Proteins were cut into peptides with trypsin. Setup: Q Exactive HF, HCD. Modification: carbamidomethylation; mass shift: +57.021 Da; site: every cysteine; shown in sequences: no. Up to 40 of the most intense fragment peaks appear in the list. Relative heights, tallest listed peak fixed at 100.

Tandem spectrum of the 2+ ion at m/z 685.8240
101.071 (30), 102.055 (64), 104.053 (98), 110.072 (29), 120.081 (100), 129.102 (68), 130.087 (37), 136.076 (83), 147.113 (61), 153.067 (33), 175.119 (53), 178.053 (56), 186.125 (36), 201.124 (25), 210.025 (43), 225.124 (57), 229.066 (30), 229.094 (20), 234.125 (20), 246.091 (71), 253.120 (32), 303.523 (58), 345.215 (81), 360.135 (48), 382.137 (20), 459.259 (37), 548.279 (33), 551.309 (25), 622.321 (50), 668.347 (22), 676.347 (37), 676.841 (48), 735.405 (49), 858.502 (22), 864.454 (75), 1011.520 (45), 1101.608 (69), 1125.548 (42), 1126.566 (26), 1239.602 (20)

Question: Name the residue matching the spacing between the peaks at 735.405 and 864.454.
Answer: Here the gap is 129.049, a match for glutamate (E) with its residue mass of 129.043.

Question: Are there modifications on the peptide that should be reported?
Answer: No modification to report.

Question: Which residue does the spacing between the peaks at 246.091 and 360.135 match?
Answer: The spacing comes out at 114.044. That corresponds to asparagine (N), residue mass 114.043.

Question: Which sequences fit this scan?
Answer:
* MNNFELYNPTK | 0.99

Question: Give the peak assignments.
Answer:
147.11,y1
345.22,y3
459.26,y4
622.32,y5
735.41,y6
864.45,y7
1011.52,y8
1239.60,y10
246.09,b2
360.14,b3
129.10,y1-H2O
130.09,y1-NH3
229.07,b2-NH3
229.09,internal NN
102.06,imm E
104.05,imm M
120.08,imm F
136.08,imm Y

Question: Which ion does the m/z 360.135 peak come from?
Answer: That peak, m/z 360.135, is b3: the first 3 residues (MNN), charge 1+.

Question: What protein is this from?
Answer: Iron-containing alcohol dehydrogenase (KB449_03530, A0ABT6TAZ6, Cohnella hashimotonis), residues 1 to 11.

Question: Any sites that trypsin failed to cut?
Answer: There are none.